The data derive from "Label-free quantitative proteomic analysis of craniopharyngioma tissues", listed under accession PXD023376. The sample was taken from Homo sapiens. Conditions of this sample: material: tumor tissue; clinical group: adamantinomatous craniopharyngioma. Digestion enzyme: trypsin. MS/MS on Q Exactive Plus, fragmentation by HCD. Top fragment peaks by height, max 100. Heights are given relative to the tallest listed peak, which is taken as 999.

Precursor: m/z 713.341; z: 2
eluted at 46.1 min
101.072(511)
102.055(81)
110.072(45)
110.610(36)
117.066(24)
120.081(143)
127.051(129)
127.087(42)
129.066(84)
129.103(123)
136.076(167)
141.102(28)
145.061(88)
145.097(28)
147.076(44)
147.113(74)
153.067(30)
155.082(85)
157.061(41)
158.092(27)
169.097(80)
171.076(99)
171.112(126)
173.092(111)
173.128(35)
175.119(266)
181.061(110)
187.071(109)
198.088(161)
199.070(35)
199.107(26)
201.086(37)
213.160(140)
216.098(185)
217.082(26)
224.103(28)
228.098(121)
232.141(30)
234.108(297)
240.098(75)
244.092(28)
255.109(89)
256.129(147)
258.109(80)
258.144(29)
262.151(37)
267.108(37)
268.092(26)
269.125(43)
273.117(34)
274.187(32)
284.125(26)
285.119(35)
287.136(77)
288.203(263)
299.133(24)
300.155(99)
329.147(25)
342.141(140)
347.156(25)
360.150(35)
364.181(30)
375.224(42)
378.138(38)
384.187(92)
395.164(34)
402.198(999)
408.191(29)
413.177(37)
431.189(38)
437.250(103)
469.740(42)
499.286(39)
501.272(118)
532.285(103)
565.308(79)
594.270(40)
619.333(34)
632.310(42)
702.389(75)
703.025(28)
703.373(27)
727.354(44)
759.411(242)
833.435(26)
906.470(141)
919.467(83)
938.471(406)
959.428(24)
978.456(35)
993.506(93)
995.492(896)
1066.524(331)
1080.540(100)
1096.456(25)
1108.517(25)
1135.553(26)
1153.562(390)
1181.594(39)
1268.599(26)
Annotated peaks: 995.492 y8, 101.072 Q immonium, 938.471 y7, 1153.562 y10, 1066.524 y9, 175.119 y1, 216.098 internal SAG, 136.076 Y immonium, 198.088 internal SAG-H2O, 120.081 F immonium, 342.141 b4-H2O, 127.051 b2-H2O, 437.250 y3, 255.109 b3-H2O, 145.061 b2, 102.055 E immonium, 565.308 y4, 287.136 internal QSA, 269.125 internal QSA-H2O, 632.310 y11-H2O++, 469.740 y7++, 431.189 b5, 413.177 b5-H2O, 360.150 b4, 273.117 b3, 274.187 y2, 158.092 y1-NH3, 284.125 internal GPE, 1135.553 y10-H2O, 117.066 a2
Leading candidate: GSQSAGPEFQYVR
Confidence: almost certain
Neutral mass: 1424.667 Da; Peptide ends: one end was not made by the enzyme; Order not fixed by the main ion series: G1-S2, P7-F9